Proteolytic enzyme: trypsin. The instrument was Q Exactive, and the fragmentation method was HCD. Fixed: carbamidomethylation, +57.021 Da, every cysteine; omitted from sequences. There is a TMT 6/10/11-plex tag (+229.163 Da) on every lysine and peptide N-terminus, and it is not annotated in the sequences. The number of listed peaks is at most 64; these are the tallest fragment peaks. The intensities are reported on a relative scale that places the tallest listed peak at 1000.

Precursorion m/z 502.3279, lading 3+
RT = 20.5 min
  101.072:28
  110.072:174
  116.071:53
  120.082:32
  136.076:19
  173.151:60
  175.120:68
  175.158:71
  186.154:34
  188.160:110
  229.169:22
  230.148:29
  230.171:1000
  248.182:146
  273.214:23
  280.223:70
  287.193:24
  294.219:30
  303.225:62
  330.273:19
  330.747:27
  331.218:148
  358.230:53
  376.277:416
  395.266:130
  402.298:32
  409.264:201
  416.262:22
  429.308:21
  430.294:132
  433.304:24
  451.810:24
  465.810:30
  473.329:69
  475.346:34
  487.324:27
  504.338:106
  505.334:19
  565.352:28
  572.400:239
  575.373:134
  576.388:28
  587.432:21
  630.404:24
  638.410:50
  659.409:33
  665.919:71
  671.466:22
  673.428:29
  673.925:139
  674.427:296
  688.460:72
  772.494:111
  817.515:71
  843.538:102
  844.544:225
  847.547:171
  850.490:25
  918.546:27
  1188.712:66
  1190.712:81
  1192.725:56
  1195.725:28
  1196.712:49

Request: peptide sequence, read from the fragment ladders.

The neutral mass of the precursor (m/z 502.3279, 3+) is 1503.962 Da.

y series, reading in from the C-terminus, initial value water plus a proton (19.018):
y1 376.277: +357.259 = K(+229.16)
y2 504.338: +128.061 = Q
y3 575.373: +71.035 = A
y4 688.460: +113.087 = L/I
y6 918.546: +230.086 = a gap that could be E + T
How far from the last y ion to MH+? 586.42 = K(+229.16) with the terminal +229.16

The b series is read from the N-terminus and starts from a proton (1.007):
b1 587.432: +586.425 = K(+229.16) with the terminal +229.16
b3 817.515: +230.083 = a gap that could be E + T

Combined: K[230.083]LAQK. These steps give only the mass of each gap. Each L may be isoleucine.

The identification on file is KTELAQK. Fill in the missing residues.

230.083 Da is TE, whose residues add up to 230.090.
Peptide mass: 1503.959 Da (calculated).

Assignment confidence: 0.98
Annotated peaks:
- Q immonium, 101.072
- whole tag, 230.171
- b1++, 294.219
- y1, 376.277
- b3++, 409.264
- b4++, 465.810
- y2, 504.338
- b6++, 565.352
- y3, 575.373
- b1, 587.432
- y4, 688.460
- b3, 817.515
- y6, 918.546